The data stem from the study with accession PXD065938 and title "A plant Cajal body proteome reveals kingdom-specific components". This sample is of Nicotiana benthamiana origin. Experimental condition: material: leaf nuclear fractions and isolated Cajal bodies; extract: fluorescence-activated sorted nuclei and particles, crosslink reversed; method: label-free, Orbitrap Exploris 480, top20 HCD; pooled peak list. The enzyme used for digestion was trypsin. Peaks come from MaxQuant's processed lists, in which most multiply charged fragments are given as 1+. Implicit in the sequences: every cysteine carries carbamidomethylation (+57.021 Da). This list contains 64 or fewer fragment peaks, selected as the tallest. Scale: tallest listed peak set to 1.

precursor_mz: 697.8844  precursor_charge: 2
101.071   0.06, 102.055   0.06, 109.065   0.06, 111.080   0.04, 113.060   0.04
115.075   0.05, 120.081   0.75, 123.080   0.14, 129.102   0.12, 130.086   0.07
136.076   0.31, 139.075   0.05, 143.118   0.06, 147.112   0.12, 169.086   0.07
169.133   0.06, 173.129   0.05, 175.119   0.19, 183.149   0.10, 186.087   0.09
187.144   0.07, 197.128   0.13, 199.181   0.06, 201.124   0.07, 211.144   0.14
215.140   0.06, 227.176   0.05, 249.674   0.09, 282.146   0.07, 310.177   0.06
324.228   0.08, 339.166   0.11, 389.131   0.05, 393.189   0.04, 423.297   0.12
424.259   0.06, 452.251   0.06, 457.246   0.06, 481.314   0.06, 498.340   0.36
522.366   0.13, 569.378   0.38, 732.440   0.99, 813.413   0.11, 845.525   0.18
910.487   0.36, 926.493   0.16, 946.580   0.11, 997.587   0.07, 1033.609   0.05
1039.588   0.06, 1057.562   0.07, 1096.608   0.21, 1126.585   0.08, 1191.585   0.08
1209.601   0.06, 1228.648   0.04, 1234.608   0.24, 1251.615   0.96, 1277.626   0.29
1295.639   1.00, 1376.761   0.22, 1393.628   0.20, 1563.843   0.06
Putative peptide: QGIGLLENLFYK
Match probability: 99%
Competing matches: none in contention
Matched intensity: 24%
Bonds covered: 8 of 11
Protein: Nuclear pore complex protein Nup85 (NbNup75a, W6JPR6)
Protein positions: 493-504
Residues whose order the peaks leave open: Q1-G2, E7-L9
Annotation: 101.071 -> a1, 102.055 -> imm(E), 120.081 -> imm(F), 129.102 -> y1-H2O, 130.086 -> y1-NH3, 136.076 -> imm(Y), 147.112 -> y1, 186.087 -> b2, 282.146 -> b3-NH3, 310.177 -> y2, 339.166 -> b4-NH3, 452.251 -> b5-NH3, 457.246 -> y3, 813.413 -> y6, 926.493 -> y7, 1039.588 -> y8, 1096.608 -> y9